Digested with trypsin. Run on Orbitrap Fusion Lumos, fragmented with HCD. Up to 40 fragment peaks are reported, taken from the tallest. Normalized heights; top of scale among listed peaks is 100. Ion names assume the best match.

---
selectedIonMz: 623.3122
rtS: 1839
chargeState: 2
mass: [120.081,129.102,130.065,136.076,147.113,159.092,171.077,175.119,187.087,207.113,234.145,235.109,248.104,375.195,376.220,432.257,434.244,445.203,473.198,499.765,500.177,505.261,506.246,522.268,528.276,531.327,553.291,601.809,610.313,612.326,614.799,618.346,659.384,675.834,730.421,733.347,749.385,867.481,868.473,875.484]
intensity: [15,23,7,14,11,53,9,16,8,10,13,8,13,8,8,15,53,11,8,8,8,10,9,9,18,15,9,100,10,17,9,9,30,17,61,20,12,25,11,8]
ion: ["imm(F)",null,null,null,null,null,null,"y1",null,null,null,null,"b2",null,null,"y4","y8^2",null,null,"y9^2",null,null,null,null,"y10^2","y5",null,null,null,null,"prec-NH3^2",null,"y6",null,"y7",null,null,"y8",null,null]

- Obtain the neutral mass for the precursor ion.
  Subtract 1.00728 from the m/z and multiply the result by 2: 1244.610 Da.

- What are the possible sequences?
  [Carbamyl]-FGMHAQVGTVR
Probability: 85%
Other candidates: none

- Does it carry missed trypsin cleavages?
  None.

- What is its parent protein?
  Magnesium-chelatase subunit ChlI-1, chloroplastic (CHLI1, P16127), residues 283 to 293; number of other genes with the same peptide: 5.

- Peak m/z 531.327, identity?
  m/z: 531.327 | Ion: y5 | Description: the last 5 residues (VGTVR), charge 1+